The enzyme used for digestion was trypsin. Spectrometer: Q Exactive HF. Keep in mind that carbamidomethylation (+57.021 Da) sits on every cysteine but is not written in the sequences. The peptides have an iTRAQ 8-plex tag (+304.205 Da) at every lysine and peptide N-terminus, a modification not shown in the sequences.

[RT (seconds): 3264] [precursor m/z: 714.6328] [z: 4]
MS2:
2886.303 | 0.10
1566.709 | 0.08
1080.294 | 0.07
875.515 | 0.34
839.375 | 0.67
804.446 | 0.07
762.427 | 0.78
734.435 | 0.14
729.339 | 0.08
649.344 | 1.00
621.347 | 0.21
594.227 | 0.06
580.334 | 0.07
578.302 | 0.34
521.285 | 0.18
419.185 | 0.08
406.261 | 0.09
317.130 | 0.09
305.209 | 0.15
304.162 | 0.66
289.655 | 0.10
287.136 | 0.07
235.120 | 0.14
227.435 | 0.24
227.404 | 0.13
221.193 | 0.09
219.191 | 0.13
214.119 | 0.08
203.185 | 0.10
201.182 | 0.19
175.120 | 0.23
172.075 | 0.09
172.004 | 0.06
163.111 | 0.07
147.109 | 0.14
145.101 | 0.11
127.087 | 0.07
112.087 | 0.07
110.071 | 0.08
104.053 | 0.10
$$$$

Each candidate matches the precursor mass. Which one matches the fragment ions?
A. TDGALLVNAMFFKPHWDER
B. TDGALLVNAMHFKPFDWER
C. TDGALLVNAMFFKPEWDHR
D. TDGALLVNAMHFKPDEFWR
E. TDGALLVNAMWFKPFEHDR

(A)

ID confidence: 99%
Fragment annotation: [(175.120, "y1"), (304.162, "y2"), (419.185, "y3"), (839.375, "y6"), (406.261, "b1"), (521.285, "b2"), (578.302, "b3"), (649.344, "b4"), (762.427, "b5"), (875.515, "b6"), (287.136, "y2-NH3"), (621.347, "a4"), (734.435, "a5"), (214.119, "internal VN"), (235.120, "internal PH"), (104.053, "immonium M"), (110.071, "immonium H"), (112.087, "immonium R-NH3")]